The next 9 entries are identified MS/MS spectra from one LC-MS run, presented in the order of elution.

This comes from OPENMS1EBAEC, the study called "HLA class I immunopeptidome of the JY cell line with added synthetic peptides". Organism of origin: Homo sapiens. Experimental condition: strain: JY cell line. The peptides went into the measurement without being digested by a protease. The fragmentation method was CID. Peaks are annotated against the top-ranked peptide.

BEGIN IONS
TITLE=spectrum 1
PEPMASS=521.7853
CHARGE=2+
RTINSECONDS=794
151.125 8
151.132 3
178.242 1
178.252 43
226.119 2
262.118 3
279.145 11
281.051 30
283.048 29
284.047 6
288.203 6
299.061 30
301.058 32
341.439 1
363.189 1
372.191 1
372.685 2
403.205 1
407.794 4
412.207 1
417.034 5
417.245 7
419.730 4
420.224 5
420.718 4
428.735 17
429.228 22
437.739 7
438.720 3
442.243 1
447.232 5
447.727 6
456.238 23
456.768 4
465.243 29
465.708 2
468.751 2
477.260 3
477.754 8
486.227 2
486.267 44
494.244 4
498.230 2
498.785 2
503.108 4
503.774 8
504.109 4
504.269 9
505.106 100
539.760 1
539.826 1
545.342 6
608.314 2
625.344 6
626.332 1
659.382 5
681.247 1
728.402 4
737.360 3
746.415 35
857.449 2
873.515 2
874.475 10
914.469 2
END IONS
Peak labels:
- b3-H2O, 279.145
- y2, 288.203
- y3, 417.245
- y7-H2O 2+, 428.735
- y7-NH3 2+, 429.228
- y7 2+, 437.739
- b8-H2O 2+, 447.232
- b8-NH3 2+, 447.727
- b8 2+, 456.238
- y8-H2O 2+, 477.260
- y8-NH3 2+, 477.754
- y8 2+, 486.267
- b5, 498.230
- y4, 545.342
- b6-H2O, 608.314
- y5, 659.382
- y6-H2O, 728.402
- b7-H2O, 737.360
- y6, 746.415
- y7-NH3, 857.449
- y7, 874.475
Peptide call: APQSNKERL
Assignment confidence: confident
Other candidates: n/a
Elemental formula: C43H75N15O15
Calculated monoisotopic mass: 1041.5567 Da
Organism: Homo sapiens

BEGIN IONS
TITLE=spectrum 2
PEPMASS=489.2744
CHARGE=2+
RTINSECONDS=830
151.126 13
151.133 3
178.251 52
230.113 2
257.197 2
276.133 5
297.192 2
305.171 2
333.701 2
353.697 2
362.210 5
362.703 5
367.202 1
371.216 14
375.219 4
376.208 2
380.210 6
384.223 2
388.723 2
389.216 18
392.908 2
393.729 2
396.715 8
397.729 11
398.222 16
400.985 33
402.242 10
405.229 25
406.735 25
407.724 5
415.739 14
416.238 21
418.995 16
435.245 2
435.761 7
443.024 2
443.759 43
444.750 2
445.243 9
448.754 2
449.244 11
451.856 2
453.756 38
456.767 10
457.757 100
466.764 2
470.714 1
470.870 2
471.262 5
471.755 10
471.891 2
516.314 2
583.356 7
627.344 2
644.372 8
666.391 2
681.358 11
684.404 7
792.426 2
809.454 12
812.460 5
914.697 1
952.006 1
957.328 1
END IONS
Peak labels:
- y2-H2O, 276.133
- b3, 297.192
- b7-H2O 2+, 333.701
- y7-NH3 2+, 396.715
- b8-H2O 2+, 397.729
- b8-NH3 2+, 398.222
- y7 2+, 405.229
- b8 2+, 406.735
- y8-H2O 2+, 444.750
- y8-NH3 2+, 445.243
- y8 2+, 453.756
- b6, 583.356
- b7-H2O, 666.391
- y6, 681.358
- b7, 684.404
- y7-NH3, 792.426
- y7, 809.454
- b8, 812.460
Peptide call: APKKSATQF
Assignment confidence: confident
Other candidates: n/a
Elemental formula: C44H72N12O13
Calculated monoisotopic mass: 976.5342 Da
Organism: Homo sapiens

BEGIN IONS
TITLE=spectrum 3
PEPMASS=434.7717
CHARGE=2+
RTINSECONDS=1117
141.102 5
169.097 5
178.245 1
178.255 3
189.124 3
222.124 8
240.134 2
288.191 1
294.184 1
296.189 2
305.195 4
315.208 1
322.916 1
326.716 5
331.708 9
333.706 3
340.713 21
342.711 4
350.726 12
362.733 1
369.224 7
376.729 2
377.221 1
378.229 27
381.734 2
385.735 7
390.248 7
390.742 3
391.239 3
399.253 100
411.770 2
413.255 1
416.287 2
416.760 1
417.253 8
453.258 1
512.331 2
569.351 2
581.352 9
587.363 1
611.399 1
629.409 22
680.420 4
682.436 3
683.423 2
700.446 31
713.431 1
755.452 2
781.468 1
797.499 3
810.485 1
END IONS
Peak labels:
- a2, 141.102
- b2, 169.097
- y2, 189.124
- b3-H2O, 222.124
- b3, 240.134
- y3, 288.191
- y6 2+, 315.208
- b7-H2O 2+, 331.708
- b7 2+, 340.713
- y7 2+, 350.726
- b8 2+, 369.224
- y8-NH3 2+, 390.742
- y8 2+, 399.253
- y4, 416.287
- b5, 453.258
- b6, 581.352
- y6, 629.409
- b7, 680.420
- y7-NH3, 683.423
- y7, 700.446
- y8, 797.499
Peptide call: APAGRKVGL
Assignment confidence: confident
Other candidates: n/a
Elemental formula: C38H69N13O10
Calculated monoisotopic mass: 867.5290 Da
Organism: Homo sapiens

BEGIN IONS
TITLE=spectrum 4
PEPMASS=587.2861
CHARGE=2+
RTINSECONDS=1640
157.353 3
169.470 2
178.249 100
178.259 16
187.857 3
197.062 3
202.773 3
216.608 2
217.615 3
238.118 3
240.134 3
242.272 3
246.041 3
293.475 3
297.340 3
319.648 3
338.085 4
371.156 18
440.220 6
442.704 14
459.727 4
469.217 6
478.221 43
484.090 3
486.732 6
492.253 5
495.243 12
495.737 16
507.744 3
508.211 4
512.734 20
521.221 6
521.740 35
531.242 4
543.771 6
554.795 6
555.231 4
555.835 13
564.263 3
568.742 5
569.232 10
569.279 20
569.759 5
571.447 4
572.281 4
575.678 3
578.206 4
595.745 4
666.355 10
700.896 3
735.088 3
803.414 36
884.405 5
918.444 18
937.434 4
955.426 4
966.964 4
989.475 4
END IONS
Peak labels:
- b3-H2O, 238.118
- b4, 371.156
- b8 2+, 442.704
- y8 2+, 459.727
- b9-H2O 2+, 469.217
- b9 2+, 478.221
- y9-NH3 2+, 486.732
- y5-H2O, 492.253
- y9 2+, 495.243
- b5, 508.211
- b10-H2O 2+, 512.734
- b10 2+, 521.740
- y10 2+, 543.771
- y6, 666.355
- y7, 803.414
- b8, 884.405
- y8, 918.444
- b9-H2O, 937.434
- b9, 955.426
- y9, 989.475
Peptide call: SPADHRGYASL
Assignment confidence: confident
Other candidates: n/a
Elemental formula: C50H76N16O17
Calculated monoisotopic mass: 1172.5574 Da
Organism: Homo sapiens

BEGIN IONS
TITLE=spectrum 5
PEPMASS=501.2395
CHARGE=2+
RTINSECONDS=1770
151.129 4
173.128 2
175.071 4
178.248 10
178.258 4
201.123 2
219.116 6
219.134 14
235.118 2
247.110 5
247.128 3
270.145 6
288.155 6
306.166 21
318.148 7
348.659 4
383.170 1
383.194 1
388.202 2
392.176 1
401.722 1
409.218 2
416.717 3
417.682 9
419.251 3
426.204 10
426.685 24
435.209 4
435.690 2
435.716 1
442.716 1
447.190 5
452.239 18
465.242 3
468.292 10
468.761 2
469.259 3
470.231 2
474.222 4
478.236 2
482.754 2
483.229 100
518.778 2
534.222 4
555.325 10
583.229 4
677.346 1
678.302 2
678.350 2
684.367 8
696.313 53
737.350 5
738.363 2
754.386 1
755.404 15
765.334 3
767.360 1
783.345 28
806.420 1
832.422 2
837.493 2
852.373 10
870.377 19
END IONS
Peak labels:
- internal SS, 175.071
- y2-H2O, 201.123
- y2, 219.134
- b2, 235.118
- y3-H2O, 288.155
- y3, 306.166
- b6 2+, 348.659
- b7-H2O 2+, 383.170
- b7 2+, 392.176
- y4, 419.251
- b8-H2O 2+, 426.685
- b8 2+, 435.690
- b5, 583.229
- b6-H2O, 678.302
- b6, 696.313
- b7-H2O, 765.334
- y7, 767.360
- b7, 783.345
- b8-H2O, 852.373
- b8, 870.377
Peptide call: HPM[Oxidation]NSISSL
Assignment confidence: confident
Other candidates: n/a
Elemental formula: C41H68N12O15S
Calculated monoisotopic mass: 1000.4648 Da
Organism: Homo sapiens

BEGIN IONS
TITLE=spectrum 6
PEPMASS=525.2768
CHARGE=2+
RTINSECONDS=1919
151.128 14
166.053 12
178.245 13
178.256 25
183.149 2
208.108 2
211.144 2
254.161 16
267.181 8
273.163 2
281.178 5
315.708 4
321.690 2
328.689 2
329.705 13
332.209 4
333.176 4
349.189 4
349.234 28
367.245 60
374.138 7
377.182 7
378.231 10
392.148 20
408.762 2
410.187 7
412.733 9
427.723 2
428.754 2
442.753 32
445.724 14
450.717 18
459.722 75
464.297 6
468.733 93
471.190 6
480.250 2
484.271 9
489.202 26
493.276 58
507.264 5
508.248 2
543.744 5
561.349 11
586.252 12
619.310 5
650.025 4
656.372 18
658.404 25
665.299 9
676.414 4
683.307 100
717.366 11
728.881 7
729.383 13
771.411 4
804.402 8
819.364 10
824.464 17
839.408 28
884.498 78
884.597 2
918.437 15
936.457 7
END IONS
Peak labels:
- y1, 166.053
- a2, 183.149
- b2, 211.144
- internal PR, 254.161
- b5 2+, 281.178
- b6 2+, 329.705
- b3-H2O, 349.234
- b3, 367.245
- y3-H2O, 374.138
- b7 2+, 378.231
- y3, 392.148
- b8 2+, 442.753
- b4, 464.297
- y8 2+, 468.733
- y4-H2O, 471.190
- y4, 489.202
- precursor-CH4SO 2+, 493.276
- b5, 561.349
- y5, 586.252
- y6-CH4SO, 619.310
- b6, 658.404
- y6-H2O, 665.299
- y6, 683.307
- y7, 839.408
- b8, 884.498
- y8, 936.457
Peptide call: LPRPPPPEM[Oxidation]
Assignment confidence: confident
Other candidates: n/a
Elemental formula: C47H76N12O13S
Calculated monoisotopic mass: 1048.5376 Da
Organism: Homo sapiens

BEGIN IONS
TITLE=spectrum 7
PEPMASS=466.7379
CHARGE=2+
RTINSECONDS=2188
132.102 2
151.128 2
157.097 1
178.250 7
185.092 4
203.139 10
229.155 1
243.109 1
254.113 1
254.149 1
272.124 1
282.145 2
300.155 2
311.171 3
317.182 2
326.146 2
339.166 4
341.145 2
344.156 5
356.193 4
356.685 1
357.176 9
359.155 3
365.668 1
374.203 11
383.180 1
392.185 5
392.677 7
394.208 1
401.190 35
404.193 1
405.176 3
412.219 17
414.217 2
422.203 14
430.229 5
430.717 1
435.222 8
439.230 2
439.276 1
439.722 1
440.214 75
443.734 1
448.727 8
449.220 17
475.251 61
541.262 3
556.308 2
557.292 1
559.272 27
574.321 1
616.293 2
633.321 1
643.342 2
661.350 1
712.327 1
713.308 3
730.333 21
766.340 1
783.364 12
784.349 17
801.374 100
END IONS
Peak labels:
- y1, 132.102
- a2, 157.097
- b2, 185.092
- y2, 203.139
- internal GNA, 243.109
- b3-H2O, 254.113
- b3, 272.124
- y3-NH3, 300.155
- y3, 317.182
- b4-H2O, 341.145
- internal TGNA, 344.156
- y4-H2O, 356.193
- y4-NH3, 357.176
- b4, 359.155
- y4, 374.203
- b5-H2O, 440.214
- y5, 475.251
- b6-H2O, 541.262
- y6-H2O, 556.308
- y6-NH3, 557.292
- b6, 559.272
- y6, 574.321
- b7, 616.293
- y7-H2O, 643.342
- y7, 661.350
- b8-H2O, 712.327
- b8-NH3, 713.308
- b8, 730.333
- b9-H2O, 783.364
- b9-NH3, 784.349
- b9, 801.374
Peptide call: SPSSVTGNAL
Assignment confidence: confident
Other candidates: n/a
Elemental formula: C38H65N11O16
Calculated monoisotopic mass: 931.4611 Da
Organism: Homo sapiens

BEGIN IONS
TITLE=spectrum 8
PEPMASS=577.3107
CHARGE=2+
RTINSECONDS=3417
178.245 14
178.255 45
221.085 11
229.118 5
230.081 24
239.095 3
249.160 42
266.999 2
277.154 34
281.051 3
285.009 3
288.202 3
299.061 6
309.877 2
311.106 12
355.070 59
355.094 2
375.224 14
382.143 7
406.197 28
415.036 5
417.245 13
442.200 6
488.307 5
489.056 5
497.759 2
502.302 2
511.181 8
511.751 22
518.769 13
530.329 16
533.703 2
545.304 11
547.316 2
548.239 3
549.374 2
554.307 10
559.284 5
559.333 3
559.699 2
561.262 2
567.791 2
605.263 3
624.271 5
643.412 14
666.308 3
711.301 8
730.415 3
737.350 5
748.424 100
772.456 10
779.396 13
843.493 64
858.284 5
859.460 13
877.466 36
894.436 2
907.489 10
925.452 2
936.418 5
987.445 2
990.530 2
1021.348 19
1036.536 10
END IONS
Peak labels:
- y2-H2O, 229.118
- a2, 249.160
- b2, 277.154
- y3, 375.224
- b3, 406.197
- y4, 488.307
- internal PYLK, 502.302
- b8 2+, 518.769
- b5, 666.308
- y6-H2O, 730.415
- y6, 748.424
- b6, 779.396
- y7-H2O, 859.460
- y7, 877.466
- b7, 907.489
- b8, 1036.536
Peptide call: YLEPYLKEV
Assignment confidence: confident
Other candidates: n/a
Elemental formula: C56H84N10O16
Calculated monoisotopic mass: 1152.6067 Da
Organism: Homo sapiens
Apparently also in the isolation window: YM[Oxidation]AELIERL (2+), giving y2 288.202, b2 311.106, b3 382.143, y3 417.245, b4 511.181, y4 530.329, b5 624.271, y5 643.412, b6 737.350, y6 772.456, y7 843.493, y8 990.530

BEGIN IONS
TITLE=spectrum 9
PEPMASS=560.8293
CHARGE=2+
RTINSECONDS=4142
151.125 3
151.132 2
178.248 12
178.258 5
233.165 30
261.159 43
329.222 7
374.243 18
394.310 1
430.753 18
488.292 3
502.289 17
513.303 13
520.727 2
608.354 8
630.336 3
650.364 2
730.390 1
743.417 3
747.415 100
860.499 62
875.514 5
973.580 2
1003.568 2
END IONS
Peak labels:
- a2, 233.165
- b2, 261.159
- b3, 374.243
- y8 2+, 430.753
- b9 2+, 502.289
- y5, 513.303
- b5, 608.354
- internal PHPGLQ, 630.336
- y6, 650.364
- y7-NH3, 730.390
- y7, 747.415
- y8, 860.499
- b8, 875.514
- y9, 973.580
- b9, 1003.568
Peptide call: FLLPHPGLQV
Assignment confidence: confident
Other candidates: n/a
Elemental formula: C55H85N13O12
Calculated monoisotopic mass: 1119.6441 Da
Organism: Homo sapiens